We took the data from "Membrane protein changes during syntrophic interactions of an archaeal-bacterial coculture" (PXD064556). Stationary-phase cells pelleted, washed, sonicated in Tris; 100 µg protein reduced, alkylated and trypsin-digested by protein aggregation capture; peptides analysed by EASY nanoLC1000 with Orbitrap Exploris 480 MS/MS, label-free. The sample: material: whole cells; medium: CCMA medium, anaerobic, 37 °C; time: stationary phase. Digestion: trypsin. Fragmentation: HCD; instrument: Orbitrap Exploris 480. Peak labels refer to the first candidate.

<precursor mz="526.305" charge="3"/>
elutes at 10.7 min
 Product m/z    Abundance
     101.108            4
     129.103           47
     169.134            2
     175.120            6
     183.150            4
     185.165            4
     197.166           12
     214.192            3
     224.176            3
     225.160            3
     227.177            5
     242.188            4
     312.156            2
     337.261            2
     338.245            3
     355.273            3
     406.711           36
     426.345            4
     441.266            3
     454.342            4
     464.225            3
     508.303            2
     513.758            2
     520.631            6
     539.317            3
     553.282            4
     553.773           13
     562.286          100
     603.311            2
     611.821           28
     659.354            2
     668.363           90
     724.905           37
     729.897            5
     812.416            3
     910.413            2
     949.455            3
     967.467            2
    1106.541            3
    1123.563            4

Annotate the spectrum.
{"562.286": "y10++", "668.363": "y5", "724.905": "y13++", "406.711": "y7++", "611.821": "y11++", "553.773": "y10-NH3++", "175.120": "y1", "520.631": "precursor-NH3+++", "227.177": "internal IL", "454.342": "b4", "426.345": "a4", "242.188": "b2", "1123.563": "y10", "101.108": "a1", "553.282": "y10-H2O++", "225.160": "b2-NH3", "214.192": "a2", "539.317": "y4", "812.416": "y7", "355.273": "b3", "338.245": "b3-NH3", "1106.541": "y10-NH3", "224.176": "b2-H2O", "464.225": "y8++", "312.156": "internal PVD", "169.134": "b3-H2O++", "910.413": "y8-NH3", "603.311": "y11-NH3++", "337.261": "b3-H2O", "513.758": "y9++", "659.354": "y12-H2O++"}

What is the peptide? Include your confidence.
1. KILVPVDGSEHARR	99%

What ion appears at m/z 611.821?
The peak at m/z 611.821 belongs to y11++, i.e. the last 11 residues (VPVDGSEHARR), charge 2+.